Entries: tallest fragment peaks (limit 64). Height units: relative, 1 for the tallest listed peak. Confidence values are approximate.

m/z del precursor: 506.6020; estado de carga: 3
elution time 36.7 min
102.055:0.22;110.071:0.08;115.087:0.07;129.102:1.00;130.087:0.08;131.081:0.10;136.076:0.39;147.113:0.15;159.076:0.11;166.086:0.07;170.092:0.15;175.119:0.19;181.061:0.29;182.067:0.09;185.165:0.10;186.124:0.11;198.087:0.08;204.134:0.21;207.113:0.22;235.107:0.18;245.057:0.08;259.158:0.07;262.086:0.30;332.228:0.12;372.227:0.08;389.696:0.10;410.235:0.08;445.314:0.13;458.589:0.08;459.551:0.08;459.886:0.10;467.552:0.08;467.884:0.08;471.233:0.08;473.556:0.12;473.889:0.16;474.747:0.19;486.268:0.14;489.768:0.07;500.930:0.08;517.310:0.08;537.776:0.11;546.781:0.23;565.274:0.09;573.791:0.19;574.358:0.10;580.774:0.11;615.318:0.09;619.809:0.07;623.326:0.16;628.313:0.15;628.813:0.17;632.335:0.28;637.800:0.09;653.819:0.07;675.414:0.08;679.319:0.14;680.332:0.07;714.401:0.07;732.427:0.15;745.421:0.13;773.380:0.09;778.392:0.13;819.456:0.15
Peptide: SGKVGTNELDDKVR
Chance of being right: 0.90
Modified residues: none; Molecular formula: C62H108N20O24; Calculated mass: 1516.7845 Da; Explained intensity: 18%; Backbone bonds with an ion: 6 of 13; Neutral mass: 1516.784 Da; Residues the ladder does not order: S1-K3, G5-E8, D11-V13
Assignments:
102.055:0.22 [immonium E];110.071:0.08 [n/a];115.087:0.07 [n/a];129.102:1.00 [n/a];130.087:0.08 [n/a];131.081:0.10 [n/a];136.076:0.39 [n/a];147.113:0.15 [n/a];159.076:0.11 [n/a];166.086:0.07 [n/a];170.092:0.15 [n/a];175.119:0.19 [y1];181.061:0.29 [n/a];182.067:0.09 [n/a];185.165:0.10 [n/a];186.124:0.11 [n/a];198.087:0.08 [n/a];204.134:0.21 [n/a];207.113:0.22 [n/a];235.107:0.18 [n/a];245.057:0.08 [n/a];259.158:0.07 [y4^2];262.086:0.30 [n/a];332.228:0.12 [n/a];372.227:0.08 [b4];389.696:0.10 [n/a];410.235:0.08 [n/a];445.314:0.13 [n/a];458.589:0.08 [n/a];459.551:0.08 [n/a];459.886:0.10 [n/a];467.552:0.08 [n/a];467.884:0.08 [n/a];471.233:0.08 [n/a];473.556:0.12 [n/a];473.889:0.16 [n/a];474.747:0.19 [n/a];486.268:0.14 [n/a];489.768:0.07 [n/a];500.930:0.08 [prec-NH3^3];517.310:0.08 [y4];537.776:0.11 [n/a];546.781:0.23 [n/a];565.274:0.09 [y10-NH3^2];573.791:0.19 [y10^2];574.358:0.10 [n/a];580.774:0.11 [n/a];615.318:0.09 [n/a];619.809:0.07 [n/a];623.326:0.16 [y11^2];628.313:0.15 [n/a];628.813:0.17 [n/a];632.335:0.28 [y5];637.800:0.09 [n/a];653.819:0.07 [n/a];675.414:0.08 [n/a];679.319:0.14 [n/a];680.332:0.07 [n/a];714.401:0.07 [n/a];732.427:0.15 [n/a];745.421:0.13 [y6];773.380:0.09 [b8];778.392:0.13 [n/a];819.456:0.15 [n/a]
Further peaks fit a co-eluting peptide: NM[Oxidation]YNGTSGTELKGK (3+), giving y1 147.113, y2 204.134, b2 262.086, y3 332.228, y4 445.314, y5 574.358, y7 732.427, y8 819.456

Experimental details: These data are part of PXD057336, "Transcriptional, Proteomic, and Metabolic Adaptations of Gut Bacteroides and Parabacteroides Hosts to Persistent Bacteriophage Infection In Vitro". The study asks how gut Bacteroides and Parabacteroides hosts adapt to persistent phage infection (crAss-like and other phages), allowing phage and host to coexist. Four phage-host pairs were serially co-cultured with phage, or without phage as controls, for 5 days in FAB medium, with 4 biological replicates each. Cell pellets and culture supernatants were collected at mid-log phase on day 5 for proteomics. The protein sample was treated with trypsin for digestion. The peptide ions were fragmented by HCD; the mass spectrometer was Orbitrap Exploris 480.